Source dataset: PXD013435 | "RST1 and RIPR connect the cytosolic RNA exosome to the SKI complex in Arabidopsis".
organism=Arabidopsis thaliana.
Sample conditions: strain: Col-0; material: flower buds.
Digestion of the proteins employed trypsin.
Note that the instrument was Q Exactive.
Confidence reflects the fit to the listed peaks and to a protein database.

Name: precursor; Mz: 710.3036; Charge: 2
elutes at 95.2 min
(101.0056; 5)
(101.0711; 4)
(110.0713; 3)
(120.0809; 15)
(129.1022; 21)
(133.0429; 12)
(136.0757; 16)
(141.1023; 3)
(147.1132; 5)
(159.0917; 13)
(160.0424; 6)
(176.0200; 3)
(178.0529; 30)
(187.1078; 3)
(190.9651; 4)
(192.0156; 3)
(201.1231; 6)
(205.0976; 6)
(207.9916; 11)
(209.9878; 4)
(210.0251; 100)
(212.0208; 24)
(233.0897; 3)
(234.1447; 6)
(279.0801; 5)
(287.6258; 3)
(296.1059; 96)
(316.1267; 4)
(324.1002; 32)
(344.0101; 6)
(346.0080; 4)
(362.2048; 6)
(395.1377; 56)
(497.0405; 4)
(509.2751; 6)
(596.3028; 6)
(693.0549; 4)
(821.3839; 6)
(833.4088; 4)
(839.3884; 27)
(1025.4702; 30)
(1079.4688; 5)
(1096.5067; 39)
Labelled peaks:
ion	m/z
y1 +K	147.11
y2 +S	234.14
y3 +Q	362.20
y4 +F	509.28
y5 +S	596.30
y7 +EN	839.39
y8 +W	1025.47
y9 +A	1096.51
b2 +C[+57.0215]Y	324.10
b3 +A	395.14
y1-18	129.10
y7-18	821.38
y9-17	1079.47
a1	133.04
a2	296.11
internal WE	316.13
imm Q	101.07
imm F	120.08
imm Y	136.08
imm W	159.09
Top candidate: C[+57.0215]YAWENSFQSK
Conf.: near certain
Formula: C63H86N16O20S | Bond coverage: 8 of 10